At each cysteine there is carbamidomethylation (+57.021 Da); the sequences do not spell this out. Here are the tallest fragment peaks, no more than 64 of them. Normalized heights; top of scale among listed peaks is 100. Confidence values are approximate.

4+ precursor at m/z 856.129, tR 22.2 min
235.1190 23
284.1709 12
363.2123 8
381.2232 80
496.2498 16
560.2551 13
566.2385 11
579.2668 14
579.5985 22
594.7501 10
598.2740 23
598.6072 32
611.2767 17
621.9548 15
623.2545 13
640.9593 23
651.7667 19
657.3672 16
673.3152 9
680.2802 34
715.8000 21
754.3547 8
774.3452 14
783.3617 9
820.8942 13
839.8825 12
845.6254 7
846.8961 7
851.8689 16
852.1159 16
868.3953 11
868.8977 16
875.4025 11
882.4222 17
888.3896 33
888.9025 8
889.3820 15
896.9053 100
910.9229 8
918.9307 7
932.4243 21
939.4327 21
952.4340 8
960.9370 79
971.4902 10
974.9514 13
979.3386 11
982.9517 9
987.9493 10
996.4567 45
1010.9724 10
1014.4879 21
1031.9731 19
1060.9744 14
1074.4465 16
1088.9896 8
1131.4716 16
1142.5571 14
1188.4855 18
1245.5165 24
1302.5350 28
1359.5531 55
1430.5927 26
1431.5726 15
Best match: [Carbamyl]-RLKTDNAGDQHGGGGGGGGGAGAAGGGGGGENYDDPHK
Probability: 99%
Mods: carbamylation on the N-terminus; Formula: C135H205N51O55; Explained intensity: 85%; Backbone bonds with an ion: 22 of 37; Protein match: Heterogeneous nuclear ribonucleoprotein L (HNRNPL, P14866); Residues: 60-97; Protein's organism: Homo sapiens; Order not fixed by the main ion series: R1-D5, N6-D9, H11-G15, G30-E31, H37-K38
Annotation: PH internal = 235.1190 | y2 = 284.1709 | y3-18 = 363.2123 | y3 = 381.2232 | y4 = 496.2498 | b18^3 = 560.2551 | y10^2 = 566.2385 | b19^3 = 579.2668 | b19^3+i = 579.5985 | y11^2 = 594.7501 | b20^3 = 598.2740 | b20^3+i = 598.6072 | y5 = 611.2767 | b21^3 = 621.9548 | y12^2 = 623.2545 | b22^3 = 640.9593 | y13^2 = 651.7667 | b5 = 657.3672 | y14^2 = 680.2802 | y15^2 = 715.8000 | b15^2 = 754.3547 | y6 = 774.3452 | b29^3 = 783.3617 | b18^2 = 839.8825 | precursor-17^4 = 851.8689 | precursor-17^4+i = 852.1159 | b19^2 = 868.3953 | b19^2+i = 868.8977 | y7 = 888.3896 | b20^2 = 896.9053 | b21^2 = 932.4243 | b22-17^2 = 952.4340 | b22^2 = 960.9370 | b23-17^2 = 987.9493 | b23^2 = 996.4567 | b9 = 1014.4879 | b24^2 = 1031.9731 | y9 = 1074.4465 | b26^2 = 1088.9896 | y10 = 1131.4716 | b10 = 1142.5571 | y11 = 1188.4855 | y12 = 1245.5165 | y13 = 1302.5350 | y14 = 1359.5531 | y15 = 1430.5927 | y34-18^2 = 1431.5726

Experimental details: The analysed material came from Homo sapiens. Recorded for this sample: strain: LoVo. Protein digestion was performed with trypsin. The experiment used HCD for fragmentation.